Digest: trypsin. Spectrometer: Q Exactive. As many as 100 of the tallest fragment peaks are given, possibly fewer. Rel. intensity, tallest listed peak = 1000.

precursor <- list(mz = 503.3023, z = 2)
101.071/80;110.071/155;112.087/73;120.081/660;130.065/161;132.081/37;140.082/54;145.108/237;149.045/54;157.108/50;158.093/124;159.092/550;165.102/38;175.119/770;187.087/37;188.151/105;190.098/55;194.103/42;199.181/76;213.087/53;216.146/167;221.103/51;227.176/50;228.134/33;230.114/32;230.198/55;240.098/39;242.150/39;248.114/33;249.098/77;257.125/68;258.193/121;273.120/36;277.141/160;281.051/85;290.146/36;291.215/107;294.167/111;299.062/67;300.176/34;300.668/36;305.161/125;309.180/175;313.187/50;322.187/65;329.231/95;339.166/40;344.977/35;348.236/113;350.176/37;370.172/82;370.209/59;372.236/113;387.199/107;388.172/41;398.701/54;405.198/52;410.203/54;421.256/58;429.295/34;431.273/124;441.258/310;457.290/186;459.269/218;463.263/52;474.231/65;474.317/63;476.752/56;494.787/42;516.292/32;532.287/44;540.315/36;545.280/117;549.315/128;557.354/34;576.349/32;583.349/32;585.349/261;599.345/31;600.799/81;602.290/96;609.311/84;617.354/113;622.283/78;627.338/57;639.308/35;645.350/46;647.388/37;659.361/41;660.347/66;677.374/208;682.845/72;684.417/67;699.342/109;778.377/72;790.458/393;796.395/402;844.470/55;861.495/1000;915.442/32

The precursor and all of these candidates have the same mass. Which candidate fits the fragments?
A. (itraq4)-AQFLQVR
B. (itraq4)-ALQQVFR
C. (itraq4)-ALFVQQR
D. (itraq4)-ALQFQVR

B ((itraq4)-ALQQVFR).

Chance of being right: 99%
Peak labels: imm Q = 101.071, imm R-NH3 = 112.087, imm F = 120.081, cleaved tag = 145.108, y(1)-H2O = 157.108, y(1)-NH3 = 158.093, y(1) = 175.119, a(1) = 188.151, b(1) = 216.146, y(2)-NH3 = 305.161, y(2) = 322.187, b(2) = 329.231, int. LQQ = 370.209, y(3) = 421.256, a(3) = 429.295, b(3) = 457.290, precursor-NH3++ = 494.787, y(4)-NH3 = 532.287, y(4) = 549.315, a(4) = 557.354, b(4) = 585.349, y(5)-NH3 = 660.347, y(5) = 677.374, b(5) = 684.417, y(6) = 790.458